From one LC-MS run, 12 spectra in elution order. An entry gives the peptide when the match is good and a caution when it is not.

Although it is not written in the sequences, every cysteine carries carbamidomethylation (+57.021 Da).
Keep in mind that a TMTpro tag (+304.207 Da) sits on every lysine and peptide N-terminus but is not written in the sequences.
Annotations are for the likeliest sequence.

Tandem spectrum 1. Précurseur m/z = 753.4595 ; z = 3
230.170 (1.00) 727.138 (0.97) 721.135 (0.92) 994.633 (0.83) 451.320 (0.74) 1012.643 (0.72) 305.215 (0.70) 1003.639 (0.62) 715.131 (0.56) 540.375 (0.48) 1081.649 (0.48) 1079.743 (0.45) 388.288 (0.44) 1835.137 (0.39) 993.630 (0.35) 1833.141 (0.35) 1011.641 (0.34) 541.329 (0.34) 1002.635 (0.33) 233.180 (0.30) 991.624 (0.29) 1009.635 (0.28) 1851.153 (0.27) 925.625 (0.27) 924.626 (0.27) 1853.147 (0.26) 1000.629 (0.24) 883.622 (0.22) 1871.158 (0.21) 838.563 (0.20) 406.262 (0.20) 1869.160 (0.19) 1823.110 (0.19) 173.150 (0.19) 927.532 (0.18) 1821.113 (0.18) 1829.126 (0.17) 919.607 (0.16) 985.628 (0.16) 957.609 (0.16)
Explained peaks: 451.32 is y1, 883.62 is y2, 1079.74 is y4, 540.38 is y4 2+, 406.26 is b1, 838.56 is b2, 1081.65 is b5-H3PO4, 541.33 is b5-H3PO4 2+, 305.22 is tag ion
Best match: TKSSS(+79.97)PVKK 95%
Backbone bonds with an ion: 5 of 8 | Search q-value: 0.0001

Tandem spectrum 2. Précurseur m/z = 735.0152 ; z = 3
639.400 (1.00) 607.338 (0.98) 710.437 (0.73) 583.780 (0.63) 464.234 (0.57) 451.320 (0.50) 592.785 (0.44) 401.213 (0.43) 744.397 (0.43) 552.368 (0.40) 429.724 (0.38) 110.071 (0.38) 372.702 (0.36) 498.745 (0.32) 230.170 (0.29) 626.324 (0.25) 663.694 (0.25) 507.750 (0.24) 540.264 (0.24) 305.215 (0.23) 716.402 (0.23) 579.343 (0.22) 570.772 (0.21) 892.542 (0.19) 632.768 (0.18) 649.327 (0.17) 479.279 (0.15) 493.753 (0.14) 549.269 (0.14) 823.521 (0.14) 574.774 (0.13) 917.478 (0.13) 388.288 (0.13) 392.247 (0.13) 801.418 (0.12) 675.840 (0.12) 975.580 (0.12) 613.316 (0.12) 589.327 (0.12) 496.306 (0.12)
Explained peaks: 451.32 is y1, 552.37 is y2, 639.40 is y3, 710.44 is y4, 823.52 is y5, 392.25 is b1, 479.28 is b2, 607.34 is b3, 744.40 is b4, 372.70 is b4 2+, 801.42 is b5, 401.21 is b5 2+, 429.72 is b6 2+, 892.54 is y6-H3PO4, 589.33 is b3-H2O, 464.23 is b7-H3PO4 2+, 507.75 is b8-H3PO4 2+, 579.34 is a3, 716.40 is a4, 110.07 is immonium H, 305.22 is tag ion
Best match: SSQHGGS(+79.97)STS(+79.97)LASTK 85%; alternatively SSQHGGS(+79.97)ST(+79.97)SLASTK 5%; alternatively SSQHGGSS(+79.97)TS(+79.97)LASTK 5%
Backbone bonds with an ion: 11 of 14

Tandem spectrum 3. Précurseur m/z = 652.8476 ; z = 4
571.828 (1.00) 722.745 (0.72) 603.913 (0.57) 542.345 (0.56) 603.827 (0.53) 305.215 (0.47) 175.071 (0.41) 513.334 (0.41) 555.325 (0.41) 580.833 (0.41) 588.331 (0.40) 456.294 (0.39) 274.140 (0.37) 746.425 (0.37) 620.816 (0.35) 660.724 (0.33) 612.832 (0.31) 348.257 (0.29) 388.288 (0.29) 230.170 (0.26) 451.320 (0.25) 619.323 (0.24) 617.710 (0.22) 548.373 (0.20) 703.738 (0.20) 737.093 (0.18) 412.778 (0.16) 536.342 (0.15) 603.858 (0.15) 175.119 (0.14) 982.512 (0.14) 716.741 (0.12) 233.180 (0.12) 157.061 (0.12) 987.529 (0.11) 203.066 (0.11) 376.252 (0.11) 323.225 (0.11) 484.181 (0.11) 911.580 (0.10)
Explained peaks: 412.78 is b2 2+, 911.58 is b3, 456.29 is b3 2+, 513.33 is b6 3+, 542.35 is b7 3+, 617.71 is b9 3+, 660.72 is b10 3+, 703.74 is b11 3+, 722.75 is b12 3+, 746.43 is b13 3+, 175.07 is y2-H3PO4, 274.14 is y3-H3PO4, 305.22 is tag ion
Best match: SKSPPKSPEEEGAVS(+79.97)S 80%; alternatively SKSPPKS(+79.97)PEEEGAVSS 15%

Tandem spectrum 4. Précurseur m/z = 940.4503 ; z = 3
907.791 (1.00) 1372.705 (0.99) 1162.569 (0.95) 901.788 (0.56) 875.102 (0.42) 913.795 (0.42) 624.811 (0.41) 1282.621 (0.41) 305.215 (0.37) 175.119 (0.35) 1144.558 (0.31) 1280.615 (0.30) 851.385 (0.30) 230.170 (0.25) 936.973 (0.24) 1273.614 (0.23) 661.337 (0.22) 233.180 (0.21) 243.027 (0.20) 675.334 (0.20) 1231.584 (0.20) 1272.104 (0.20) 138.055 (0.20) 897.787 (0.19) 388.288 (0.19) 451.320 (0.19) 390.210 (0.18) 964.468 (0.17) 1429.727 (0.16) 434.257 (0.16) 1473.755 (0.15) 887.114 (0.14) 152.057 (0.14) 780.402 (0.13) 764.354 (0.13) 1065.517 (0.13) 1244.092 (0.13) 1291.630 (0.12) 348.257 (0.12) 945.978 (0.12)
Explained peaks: 175.12 is y1, 390.21 is y3, 764.35 is y7, 851.39 is y8, 964.47 is y9, 1065.52 is y10, 1162.57 is y11, 1372.71 is y13, 1473.76 is y14, 945.98 is y18 2+, 434.26 is b1, 1144.56 is y11-H2O, 936.97 is y18-H2O 2+, 624.81 is b9-H3PO4 2+, 675.33 is b10-H3PO4 2+, 780.40 is b12-H3PO4 2+, 907.79 is parent-H3PO4 3+, 305.22 is tag ion
Best match: EQGT(+79.97)ESRSSTPLPTISSSAENTR 35%; alternatively EQGTESRSS(+79.97)TPLPTISSSAENTR 35%; alternatively EQGTES(+79.97)RSSTPLPTISSSAENTR 10%; alternatively EQGTESRS(+79.97)STPLPTISSSAENTR 10%

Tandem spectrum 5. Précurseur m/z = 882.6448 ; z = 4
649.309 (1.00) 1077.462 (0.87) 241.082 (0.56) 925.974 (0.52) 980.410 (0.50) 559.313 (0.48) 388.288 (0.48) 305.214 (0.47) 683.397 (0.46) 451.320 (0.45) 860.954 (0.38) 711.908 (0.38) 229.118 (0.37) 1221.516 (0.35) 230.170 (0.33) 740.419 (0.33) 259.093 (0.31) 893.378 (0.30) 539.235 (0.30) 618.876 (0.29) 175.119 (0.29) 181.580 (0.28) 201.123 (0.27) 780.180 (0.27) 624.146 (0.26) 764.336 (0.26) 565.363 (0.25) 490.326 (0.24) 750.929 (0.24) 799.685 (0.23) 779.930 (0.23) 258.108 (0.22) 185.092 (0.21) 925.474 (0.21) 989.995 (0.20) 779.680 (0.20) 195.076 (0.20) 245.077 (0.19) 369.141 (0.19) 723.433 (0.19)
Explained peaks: 175.12 is y1, 649.31 is y6, 764.34 is y7, 893.38 is y8, 980.41 is y9, 1077.46 is y10, 539.24 is y10 2+, 1221.52 is y12, 490.33 is b3 2+, 618.88 is b5 2+, 683.40 is b6 2+, 711.91 is b7 2+, 740.42 is b8 2+, 860.95 is b11-H3PO4 2+, 925.47 is b12-H3PO4 2+, 990.00 is b13-H3PO4 2+, 185.09 is int SP, 241.08 is int EE-H2O, 245.08 is int DE, 258.11 is int QE, 259.09 is int EE, 305.21 is tag ion
Best match: EKLQEEGGGS(+79.97)DEEETGSPSEDGMQSAR 98%
Backbone bonds with an ion: 12 of 26

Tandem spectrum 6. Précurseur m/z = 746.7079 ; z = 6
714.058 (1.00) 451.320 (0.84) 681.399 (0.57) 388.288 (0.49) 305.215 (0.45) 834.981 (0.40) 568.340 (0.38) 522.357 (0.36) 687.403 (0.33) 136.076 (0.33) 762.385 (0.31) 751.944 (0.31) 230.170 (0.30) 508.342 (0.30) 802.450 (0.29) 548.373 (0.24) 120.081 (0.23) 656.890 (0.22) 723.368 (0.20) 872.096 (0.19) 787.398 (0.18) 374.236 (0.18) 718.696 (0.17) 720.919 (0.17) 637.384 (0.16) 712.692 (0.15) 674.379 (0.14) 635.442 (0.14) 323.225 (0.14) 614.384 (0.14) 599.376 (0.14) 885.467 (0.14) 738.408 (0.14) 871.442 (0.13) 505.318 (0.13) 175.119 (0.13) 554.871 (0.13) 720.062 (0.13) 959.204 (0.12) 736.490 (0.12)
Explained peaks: 451.32 is y1, 508.34 is y2, 637.38 is y3, 599.38 is y5 2+, 656.89 is y6 2+, 720.92 is y7 2+, 802.45 is y8 2+, 505.32 is b4 2+, 723.37 is b8 2+, 787.40 is b9 2+, 568.34 is b6-H3PO4 2+, 674.38 is b8-H3PO4 2+, 738.41 is b9-H3PO4 2+, 871.44 is b11-H3PO4 2+, 136.08 is immonium Y, 305.22 is tag ion
Best match: SGKQGS(+79.97)PDQVS(+79.97)PVSEMTSTSLYQDKQEGK 70%; alternatively S(+79.97)GKQGSPDQVS(+79.97)PVSEMTSTSLYQDKQEGK 5%; alternatively other 25%

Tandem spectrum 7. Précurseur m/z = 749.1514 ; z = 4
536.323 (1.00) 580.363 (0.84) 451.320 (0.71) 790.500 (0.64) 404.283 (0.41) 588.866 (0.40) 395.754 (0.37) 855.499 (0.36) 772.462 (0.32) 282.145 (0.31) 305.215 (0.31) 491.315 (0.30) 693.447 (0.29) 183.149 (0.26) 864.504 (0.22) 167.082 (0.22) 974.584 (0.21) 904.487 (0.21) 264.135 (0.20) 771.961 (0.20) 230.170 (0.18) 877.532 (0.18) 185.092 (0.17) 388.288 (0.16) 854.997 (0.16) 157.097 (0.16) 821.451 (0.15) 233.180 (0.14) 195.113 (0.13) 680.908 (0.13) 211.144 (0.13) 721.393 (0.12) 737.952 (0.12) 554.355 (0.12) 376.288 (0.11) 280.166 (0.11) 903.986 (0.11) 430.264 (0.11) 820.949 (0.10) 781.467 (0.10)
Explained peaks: 451.32 is y1, 580.36 is y2, 693.45 is y3, 790.50 is y4, 395.75 is y4 2+, 877.53 is y5, 974.58 is y6, 536.32 is y7 2+, 404.28 is b1, 491.32 is b2, 554.36 is b5 2+, 430.26 is y5-H2O 2+, 588.87 is b6-H3PO4 2+, 680.91 is b8-H3PO4 2+, 820.95 is b10-H3PO4 2+, 376.29 is a1, 157.10 is int SP-CO, 167.08 is int SP-H2O, 183.15 is int PL-CO, 185.09 is int SP, 195.11 is int PP, 211.14 is int PL, 264.14 is int PSP-H2O, 282.15 is int PSP, 305.22 is tag ion, 821.45 is b10-H3PO4 2+ isotope
Best match: VSPSKS(+79.97)PSLS(+79.97)PSPPSPLEK 85%; alternatively VSPSKS(+79.97)PSLSPS(+79.97)PPSPLEK 10%
Backbone bonds with an ion: 10 of 18

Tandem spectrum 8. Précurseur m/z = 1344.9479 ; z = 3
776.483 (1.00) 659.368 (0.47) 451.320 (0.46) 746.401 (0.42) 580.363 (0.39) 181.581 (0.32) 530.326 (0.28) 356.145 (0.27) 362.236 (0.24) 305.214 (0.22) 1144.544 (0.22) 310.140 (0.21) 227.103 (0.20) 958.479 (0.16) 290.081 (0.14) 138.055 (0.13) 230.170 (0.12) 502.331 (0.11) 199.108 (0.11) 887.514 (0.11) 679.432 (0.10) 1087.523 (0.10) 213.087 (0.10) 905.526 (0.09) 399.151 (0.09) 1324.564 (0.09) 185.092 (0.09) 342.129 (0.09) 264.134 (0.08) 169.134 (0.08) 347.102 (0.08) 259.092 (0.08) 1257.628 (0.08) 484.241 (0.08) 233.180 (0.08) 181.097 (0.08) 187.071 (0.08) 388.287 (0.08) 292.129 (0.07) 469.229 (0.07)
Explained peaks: 451.32 is y1, 580.36 is y2, 679.43 is y3, 776.48 is y4, 905.53 is y5, 362.24 is b1, 530.33 is b3, 659.37 is b4, 746.40 is b5, 958.48 is b7, 1087.52 is b8, 1144.54 is b9, 1257.63 is b10, 887.51 is y5-H2O, 502.33 is a3, 185.09 is int SP, 187.07 is int EG, 199.11 is int PE-CO, 213.09 is int PD, 227.10 is int PE, 259.09 is int EE, 290.08 is int EC, 342.13 is int PDE, 347.10 is int GEC, 356.15 is int PEE, 399.15 is int PDEG, 469.23 is int PEEL, 305.21 is tag ion
Best match: GPAESPDEGITTTEGEGECEQT(+79.97)PEELEPVEK 55%; alternatively GPAESPDEGITT(+79.97)TEGEGECEQTPEELEPVEK 10%; alternatively GPAESPDEGIT(+79.97)TTEGEGECEQTPEELEPVEK 10%; alternatively GPAESPDEGITTT(+79.97)EGEGECEQTPEELEPVEK 10%

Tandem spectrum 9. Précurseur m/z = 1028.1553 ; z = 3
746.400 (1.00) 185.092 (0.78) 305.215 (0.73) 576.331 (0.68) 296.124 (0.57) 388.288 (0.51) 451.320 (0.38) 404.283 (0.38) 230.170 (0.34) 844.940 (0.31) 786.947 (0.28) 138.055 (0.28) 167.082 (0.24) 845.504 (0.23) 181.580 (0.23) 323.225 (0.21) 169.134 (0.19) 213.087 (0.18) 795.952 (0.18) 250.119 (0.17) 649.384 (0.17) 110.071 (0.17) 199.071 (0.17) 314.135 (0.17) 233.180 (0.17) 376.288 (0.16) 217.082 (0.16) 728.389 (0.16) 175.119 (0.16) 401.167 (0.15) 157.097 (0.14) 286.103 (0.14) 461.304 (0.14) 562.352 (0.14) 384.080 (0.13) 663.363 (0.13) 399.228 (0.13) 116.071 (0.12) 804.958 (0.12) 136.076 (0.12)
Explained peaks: 116.07 is y1, 404.28 is b1, 461.30 is b2, 576.33 is b3, 663.36 is b4, 844.94 is b10 2+, 185.09 is y2-H3PO4, 314.14 is y3-H3PO4, 401.17 is y4-H3PO4, 746.40 is b5-H3PO4, 795.95 is b10-H3PO4 2+, 376.29 is a1, 384.08 is int DST(+79.97), 649.38 is int SEK, 845.50 is int PVSEK, 305.22 is tag ion
Best match: VGDST(+79.97)PVSEKPVSAAVDANASES(+79.97)P 65%; alternatively VGDST(+79.97)PVSEKPVS(+79.97)AAVDANASESP 10%; alternatively VGDST(+79.97)PVSEKPVSAAVDANAS(+79.97)ESP 10%; alternatively other 15%

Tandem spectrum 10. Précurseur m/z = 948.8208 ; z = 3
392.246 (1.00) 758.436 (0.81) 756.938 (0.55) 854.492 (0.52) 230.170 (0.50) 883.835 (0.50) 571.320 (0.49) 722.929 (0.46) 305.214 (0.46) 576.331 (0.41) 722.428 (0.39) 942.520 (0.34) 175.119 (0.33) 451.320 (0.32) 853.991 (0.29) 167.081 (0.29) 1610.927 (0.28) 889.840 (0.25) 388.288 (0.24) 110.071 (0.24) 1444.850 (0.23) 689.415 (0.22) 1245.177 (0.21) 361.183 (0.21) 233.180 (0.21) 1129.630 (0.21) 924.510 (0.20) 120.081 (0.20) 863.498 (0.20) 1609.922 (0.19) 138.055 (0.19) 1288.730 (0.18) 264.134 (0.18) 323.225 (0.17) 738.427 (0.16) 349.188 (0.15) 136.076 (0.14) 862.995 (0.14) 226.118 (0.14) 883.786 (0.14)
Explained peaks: 175.12 is y1, 361.18 is y3, 571.32 is y5, 722.43 is y10 2+, 392.25 is b1, 576.33 is b3, 689.42 is b4, 756.94 is y11-H3PO4 2+, 1609.92 is y12-H3PO4, 853.99 is y13-H3PO4 2+, 758.44 is b5-H3PO4, 942.52 is b7-H3PO4, 305.21 is tag ion, 722.93 is y10 2+ isotope, 854.49 is y13-H3PO4 2+ isotope, 1610.93 is y12-H3PO4 isotope
Best match: SPSLS(+79.97)PSPPS(+79.97)PLEKTPLGER 80%; alternatively SPSLSPS(+79.97)PPS(+79.97)PLEKTPLGER 10%

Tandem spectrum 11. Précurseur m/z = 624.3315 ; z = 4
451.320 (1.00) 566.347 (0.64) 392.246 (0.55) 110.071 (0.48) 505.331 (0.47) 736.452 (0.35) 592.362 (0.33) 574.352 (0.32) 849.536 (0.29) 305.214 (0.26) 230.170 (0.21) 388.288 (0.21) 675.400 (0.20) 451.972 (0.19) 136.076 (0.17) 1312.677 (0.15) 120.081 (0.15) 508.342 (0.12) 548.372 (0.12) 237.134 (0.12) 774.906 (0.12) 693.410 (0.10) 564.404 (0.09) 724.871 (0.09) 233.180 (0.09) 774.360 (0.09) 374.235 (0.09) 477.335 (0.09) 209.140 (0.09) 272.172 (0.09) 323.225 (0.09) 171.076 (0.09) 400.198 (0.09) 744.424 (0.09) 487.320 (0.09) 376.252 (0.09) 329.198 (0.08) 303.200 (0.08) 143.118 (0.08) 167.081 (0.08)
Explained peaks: 451.32 is y1, 566.35 is y2, 736.45 is y4, 849.54 is y5, 392.25 is b1, 505.33 is b2, 592.36 is b3, 693.41 is b4, 487.32 is b2-H2O, 574.35 is b3-H2O, 675.40 is b4-H2O, 724.87 is b11-H3PO4 2+, 477.34 is a2, 209.14 is int HV-CO, 237.13 is int HV, 400.20 is int YHV, 110.07 is immonium H, 136.08 is immonium Y, 305.21 is tag ion
Best match: SLSTSGES(+79.97)LYHVLGLDK 50%; alternatively SLSTS(+79.97)GESLYHVLGLDK 45%

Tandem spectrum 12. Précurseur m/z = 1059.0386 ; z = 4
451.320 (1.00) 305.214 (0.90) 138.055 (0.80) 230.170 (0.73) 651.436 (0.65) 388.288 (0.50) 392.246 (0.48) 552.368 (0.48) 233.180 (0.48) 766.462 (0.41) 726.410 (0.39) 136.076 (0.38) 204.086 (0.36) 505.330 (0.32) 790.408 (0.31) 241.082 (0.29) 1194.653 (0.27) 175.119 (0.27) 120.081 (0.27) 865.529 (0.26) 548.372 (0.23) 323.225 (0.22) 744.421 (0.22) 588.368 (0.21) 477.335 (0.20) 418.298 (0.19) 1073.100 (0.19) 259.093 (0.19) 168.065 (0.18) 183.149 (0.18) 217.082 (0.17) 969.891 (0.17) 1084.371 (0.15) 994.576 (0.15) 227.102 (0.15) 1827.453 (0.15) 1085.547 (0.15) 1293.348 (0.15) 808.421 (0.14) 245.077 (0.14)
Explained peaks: 451.32 is y1, 552.37 is y2, 651.44 is y3, 766.46 is y4, 865.53 is y5, 994.58 is y6, 1194.65 is y8, 1073.10 is y13 2+, 392.25 is b1, 505.33 is b2, 588.37 is b3-CH4SO, 808.42 is b5-H3PO4, 477.34 is a2, 120.08 is immonium F, 305.21 is tag ion
Best match: SLM(+15.99)SS(+79.97)PEDLT(+79.97)KDFEELKAEEVDVTK 55%; alternatively SLM(+15.99)S(+79.97)SPEDLT(+79.97)KDFEELKAEEVDVTK 25%; alternatively SLM(+15.99)S(+79.97)S(+79.97)PEDLTKDFEELKAEEVDVTK 5%

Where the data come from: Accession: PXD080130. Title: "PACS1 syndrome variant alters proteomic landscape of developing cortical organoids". Taxon: Homo sapiens. Protease: trypsin. Tandem mass spectra were obtained on Orbitrap Fusion Lumos by means of HCD fragmentation.